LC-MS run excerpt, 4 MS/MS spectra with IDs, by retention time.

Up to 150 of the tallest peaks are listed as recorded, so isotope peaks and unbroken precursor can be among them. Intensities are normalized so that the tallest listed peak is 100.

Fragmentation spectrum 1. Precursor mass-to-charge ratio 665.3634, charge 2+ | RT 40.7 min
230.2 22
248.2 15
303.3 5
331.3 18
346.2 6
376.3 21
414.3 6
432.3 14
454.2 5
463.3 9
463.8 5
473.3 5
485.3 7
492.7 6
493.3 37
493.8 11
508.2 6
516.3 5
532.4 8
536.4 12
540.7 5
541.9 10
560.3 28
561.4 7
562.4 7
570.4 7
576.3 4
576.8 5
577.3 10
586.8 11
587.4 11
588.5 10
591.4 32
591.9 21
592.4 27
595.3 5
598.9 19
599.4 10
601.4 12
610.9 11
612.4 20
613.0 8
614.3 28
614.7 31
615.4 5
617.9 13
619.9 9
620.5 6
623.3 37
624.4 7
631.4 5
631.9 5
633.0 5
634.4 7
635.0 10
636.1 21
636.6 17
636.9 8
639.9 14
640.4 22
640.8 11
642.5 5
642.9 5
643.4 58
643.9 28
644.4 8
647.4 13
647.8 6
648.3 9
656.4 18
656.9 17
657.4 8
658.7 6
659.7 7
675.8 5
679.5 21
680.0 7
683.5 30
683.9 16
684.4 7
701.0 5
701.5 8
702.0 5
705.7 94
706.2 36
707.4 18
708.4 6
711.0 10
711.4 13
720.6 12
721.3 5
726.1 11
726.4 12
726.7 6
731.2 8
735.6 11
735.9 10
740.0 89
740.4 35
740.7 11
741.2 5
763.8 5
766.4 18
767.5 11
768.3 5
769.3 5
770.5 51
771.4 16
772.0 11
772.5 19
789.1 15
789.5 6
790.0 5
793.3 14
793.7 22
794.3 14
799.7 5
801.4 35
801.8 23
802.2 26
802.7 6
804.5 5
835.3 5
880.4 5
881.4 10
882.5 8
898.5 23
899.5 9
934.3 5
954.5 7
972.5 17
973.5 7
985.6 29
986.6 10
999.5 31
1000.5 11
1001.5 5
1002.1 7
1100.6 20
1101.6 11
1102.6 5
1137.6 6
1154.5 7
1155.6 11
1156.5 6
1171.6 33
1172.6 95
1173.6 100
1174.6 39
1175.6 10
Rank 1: [TMT6plex]-TTQFSC[Carbamidomethyl]K[TMT6plex]
ID confidence: 90%
Elemental formula: C52[13C]8H98N12[15N]2O17S; Mass error: -3.1 ppm
Interpreted peaks: 303.3 a1 | 331.3 b1 | 376.3 y1 | 414.3 b2-H2O | 432.3 b2 | 532.4 a3 | 536.4 y2 | 560.3 b3 | 561.4 b3 isotope | 623.3 y3 | 624.4 y3 isotope | 656.4 prec-H2O++ | 770.5 y4 | 771.4 y4 isotope | 880.4 y5-H2O | 881.4 y5-NH3 | 898.5 y5 | 899.5 y5 isotope | 954.5 b6 | 999.5 y6 | 1000.5 y6 isotope

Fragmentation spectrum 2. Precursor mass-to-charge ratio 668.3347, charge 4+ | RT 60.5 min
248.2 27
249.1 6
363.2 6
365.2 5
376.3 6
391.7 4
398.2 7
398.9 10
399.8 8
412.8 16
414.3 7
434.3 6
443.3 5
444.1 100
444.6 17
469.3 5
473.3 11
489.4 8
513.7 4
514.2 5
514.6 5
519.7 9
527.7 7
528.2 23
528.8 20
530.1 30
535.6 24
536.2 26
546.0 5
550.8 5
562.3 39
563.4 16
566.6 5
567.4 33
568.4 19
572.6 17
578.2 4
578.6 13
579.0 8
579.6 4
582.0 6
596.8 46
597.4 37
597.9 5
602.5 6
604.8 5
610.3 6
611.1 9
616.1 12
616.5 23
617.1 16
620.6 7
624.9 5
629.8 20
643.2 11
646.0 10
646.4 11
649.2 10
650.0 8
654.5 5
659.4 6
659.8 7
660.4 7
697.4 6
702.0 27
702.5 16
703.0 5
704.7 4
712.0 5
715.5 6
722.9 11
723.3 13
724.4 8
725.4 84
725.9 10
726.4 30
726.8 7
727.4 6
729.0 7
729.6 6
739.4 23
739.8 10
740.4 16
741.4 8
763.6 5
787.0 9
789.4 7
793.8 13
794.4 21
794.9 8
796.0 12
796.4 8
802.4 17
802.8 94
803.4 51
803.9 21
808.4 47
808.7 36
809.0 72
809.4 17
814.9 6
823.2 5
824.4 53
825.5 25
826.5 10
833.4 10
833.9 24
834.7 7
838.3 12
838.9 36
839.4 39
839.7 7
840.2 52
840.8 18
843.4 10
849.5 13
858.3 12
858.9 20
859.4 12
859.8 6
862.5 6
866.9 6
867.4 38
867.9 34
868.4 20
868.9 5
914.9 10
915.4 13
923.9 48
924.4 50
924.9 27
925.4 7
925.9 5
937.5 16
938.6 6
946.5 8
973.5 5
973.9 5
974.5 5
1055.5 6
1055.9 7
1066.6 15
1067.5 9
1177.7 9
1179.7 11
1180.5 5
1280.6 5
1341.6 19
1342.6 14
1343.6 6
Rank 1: [TMT6plex]-GPDITQQPC[Carbamidomethyl]ARYEAEYGEK[TMT6plex]
ID confidence: 95%
Elemental formula: C110[13C]8H182N28[15N]2O38S; Mass error: -2.4 ppm
Interpreted peaks: 376.3 y1 | 562.3 y3 | 563.4 y3 isotope | 722.9 y10++ | 725.4 y4 | 802.8 y11++ | 809.0 b12++ | 824.4 b6-NH3 | 825.5 b6-NH3 isotope | 915.4 y13++ | 973.5 b15++ | 1066.6 b8 | 1067.5 b8 isotope

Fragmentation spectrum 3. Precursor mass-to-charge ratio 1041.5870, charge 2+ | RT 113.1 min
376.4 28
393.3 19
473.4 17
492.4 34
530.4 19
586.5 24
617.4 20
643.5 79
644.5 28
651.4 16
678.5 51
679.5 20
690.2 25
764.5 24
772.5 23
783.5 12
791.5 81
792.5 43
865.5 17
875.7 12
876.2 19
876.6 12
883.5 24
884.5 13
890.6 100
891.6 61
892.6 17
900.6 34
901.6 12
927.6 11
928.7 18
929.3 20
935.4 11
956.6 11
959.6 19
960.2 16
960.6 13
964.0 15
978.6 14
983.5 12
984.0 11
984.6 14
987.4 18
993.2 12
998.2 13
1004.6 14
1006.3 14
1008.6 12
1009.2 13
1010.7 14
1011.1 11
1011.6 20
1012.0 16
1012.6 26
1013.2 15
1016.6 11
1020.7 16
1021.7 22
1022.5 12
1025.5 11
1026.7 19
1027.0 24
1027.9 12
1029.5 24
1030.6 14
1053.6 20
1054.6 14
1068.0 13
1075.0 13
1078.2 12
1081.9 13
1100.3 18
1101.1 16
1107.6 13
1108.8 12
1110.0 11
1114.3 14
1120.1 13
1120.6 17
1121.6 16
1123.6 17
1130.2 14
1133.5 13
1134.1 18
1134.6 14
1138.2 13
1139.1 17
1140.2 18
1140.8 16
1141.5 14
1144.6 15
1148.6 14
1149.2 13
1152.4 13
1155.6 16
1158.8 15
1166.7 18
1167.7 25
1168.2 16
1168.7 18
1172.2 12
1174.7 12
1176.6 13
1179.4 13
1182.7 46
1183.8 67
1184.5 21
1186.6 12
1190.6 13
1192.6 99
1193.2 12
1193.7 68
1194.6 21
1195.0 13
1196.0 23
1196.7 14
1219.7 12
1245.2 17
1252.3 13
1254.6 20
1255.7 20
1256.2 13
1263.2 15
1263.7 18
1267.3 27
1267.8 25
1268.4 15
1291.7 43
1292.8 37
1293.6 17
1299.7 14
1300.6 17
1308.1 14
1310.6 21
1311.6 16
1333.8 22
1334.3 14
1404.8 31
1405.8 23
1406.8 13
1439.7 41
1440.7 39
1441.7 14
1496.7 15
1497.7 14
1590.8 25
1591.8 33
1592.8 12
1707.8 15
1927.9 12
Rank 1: [TMT6plex]-YVWLVYEQEGPLK[TMT6plex]
ID confidence: 99%
Elemental formula: C95[13C]8H154N18[15N]2O25; Mass error: -0.4 ppm
Interpreted peaks: 376.4 y1 | 393.3 b1 | 492.4 b2 | 586.5 y3 | 643.5 y4 | 644.5 y4 isotope | 678.5 b3 | 679.5 b3 isotope | 772.5 y5 | 791.5 b4 | 792.5 b4 isotope | 883.5 y6-NH3 | 884.5 y6-NH3 isotope | 890.6 b5 | 891.6 b5 isotope | 900.6 y6 | 901.6 y6 isotope | 1011.6 y7-H2O | 1029.5 y7 | 1030.6 y7 isotope | 1053.6 b6 | 1054.6 b6 isotope | 1174.7 y8-H2O | 1182.7 b7 | 1192.6 y8 | 1291.7 y9 | 1292.8 y9 isotope | 1404.8 y10 | 1405.8 y10 isotope | 1439.7 b9 | 1440.7 b9 isotope | 1496.7 b10 | 1497.7 b10 isotope

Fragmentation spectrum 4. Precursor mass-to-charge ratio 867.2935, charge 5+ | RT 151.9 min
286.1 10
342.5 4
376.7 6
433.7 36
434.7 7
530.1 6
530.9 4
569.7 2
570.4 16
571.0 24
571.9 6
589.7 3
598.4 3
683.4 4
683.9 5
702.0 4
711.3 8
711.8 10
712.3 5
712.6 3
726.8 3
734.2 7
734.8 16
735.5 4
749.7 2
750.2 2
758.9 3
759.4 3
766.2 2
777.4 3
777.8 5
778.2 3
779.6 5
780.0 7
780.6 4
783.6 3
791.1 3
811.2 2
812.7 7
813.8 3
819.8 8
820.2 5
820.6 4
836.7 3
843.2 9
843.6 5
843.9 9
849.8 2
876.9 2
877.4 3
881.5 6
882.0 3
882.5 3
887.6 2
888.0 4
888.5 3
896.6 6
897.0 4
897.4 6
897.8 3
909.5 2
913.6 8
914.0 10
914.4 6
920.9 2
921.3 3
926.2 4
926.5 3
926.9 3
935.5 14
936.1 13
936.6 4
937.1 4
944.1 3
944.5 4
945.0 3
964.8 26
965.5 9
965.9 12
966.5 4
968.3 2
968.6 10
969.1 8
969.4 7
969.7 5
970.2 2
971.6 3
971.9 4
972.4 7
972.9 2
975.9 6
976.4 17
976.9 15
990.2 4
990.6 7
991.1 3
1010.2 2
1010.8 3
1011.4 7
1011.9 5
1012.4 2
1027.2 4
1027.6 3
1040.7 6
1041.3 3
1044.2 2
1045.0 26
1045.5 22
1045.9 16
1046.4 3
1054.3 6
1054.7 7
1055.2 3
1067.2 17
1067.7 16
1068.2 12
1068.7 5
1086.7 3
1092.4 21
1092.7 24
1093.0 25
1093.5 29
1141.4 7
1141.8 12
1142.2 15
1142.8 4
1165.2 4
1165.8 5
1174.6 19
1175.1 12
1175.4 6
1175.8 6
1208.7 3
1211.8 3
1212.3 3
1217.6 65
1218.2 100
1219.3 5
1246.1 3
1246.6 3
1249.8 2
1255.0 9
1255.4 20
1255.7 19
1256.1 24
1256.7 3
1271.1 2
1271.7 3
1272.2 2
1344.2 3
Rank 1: [TMT6plex]-FVIFLDVK[TMT6plex]HFSPEDLTVK[TMT6plex]VQEDFVEIHGK[TMT6plex]
ID confidence: 99%
Elemental formula: C193[13C]16H323N41[15N]4O53; Mass error: -1.6 ppm
Interpreted peaks: 286.1 y3++ | 433.7 y2 | 434.7 y2 isotope | 570.4 y3 | 589.7 b3 | 711.3 b8++ | 812.7 y5 | 813.8 y5 isotope | 849.8 b5 | 964.8 b6 | 968.6 b19+++ | 1067.2 b14++ | 1141.8 b23+++ | 1174.6 b16++ or b24+++ | 1217.6 b25+++ | 1255.4 b26+++

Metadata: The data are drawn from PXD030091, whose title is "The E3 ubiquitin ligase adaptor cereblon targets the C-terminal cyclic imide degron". The study's record names Homo sapiens and Bos taurus. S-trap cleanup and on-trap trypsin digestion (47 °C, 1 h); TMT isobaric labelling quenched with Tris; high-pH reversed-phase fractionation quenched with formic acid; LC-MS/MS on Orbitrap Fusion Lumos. Sample conditions: material: eye lens; extract: tryptic peptides, high-pH reversed-phase fraction; fraction: 4. Proteolysis was carried out with trypsin. Fragmentation was carried out by CID, with Orbitrap Fusion Lumos as the instrument. Fragment tolerance: 0.5 m/z.